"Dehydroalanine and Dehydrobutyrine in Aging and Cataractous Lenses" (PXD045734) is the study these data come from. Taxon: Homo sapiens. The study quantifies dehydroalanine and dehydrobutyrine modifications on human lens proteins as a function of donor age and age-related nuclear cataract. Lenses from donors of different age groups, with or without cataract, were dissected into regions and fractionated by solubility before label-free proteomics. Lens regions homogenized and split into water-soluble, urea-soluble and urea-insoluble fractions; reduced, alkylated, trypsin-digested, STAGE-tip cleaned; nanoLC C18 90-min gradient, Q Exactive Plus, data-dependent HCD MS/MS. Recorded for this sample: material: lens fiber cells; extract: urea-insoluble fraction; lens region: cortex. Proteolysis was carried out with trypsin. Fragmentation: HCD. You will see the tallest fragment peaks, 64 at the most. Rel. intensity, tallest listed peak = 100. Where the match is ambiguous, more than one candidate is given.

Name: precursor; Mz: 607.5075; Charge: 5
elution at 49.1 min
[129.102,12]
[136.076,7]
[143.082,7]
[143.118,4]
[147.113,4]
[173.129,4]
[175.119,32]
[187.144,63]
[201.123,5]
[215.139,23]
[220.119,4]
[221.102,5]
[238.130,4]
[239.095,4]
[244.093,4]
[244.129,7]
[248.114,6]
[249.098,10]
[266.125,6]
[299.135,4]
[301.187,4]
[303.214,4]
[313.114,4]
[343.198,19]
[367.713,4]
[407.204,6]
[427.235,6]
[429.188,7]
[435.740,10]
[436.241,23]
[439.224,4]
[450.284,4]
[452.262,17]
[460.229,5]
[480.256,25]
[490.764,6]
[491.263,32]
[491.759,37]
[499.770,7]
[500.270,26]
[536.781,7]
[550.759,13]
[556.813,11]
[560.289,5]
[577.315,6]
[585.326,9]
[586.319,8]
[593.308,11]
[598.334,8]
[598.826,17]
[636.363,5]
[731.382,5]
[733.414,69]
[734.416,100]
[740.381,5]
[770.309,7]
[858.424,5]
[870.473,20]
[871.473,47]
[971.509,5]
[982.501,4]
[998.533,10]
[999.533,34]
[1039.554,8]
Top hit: [Carbamidomethyl]-HFSPEDLTVKVQDDFVEIHGKHNER - less likely, 30%; else H[Carbamidomethyl]FSPEDLTVKVQDDFVEIHGKHNER - less likely, 10%
Explained peaks for the leading candidate: 175.119 y_1, 429.188 b_3, 770.309 b_6, 740.381 y_6, 560.289 y_9^2+, 439.224 y_7^2+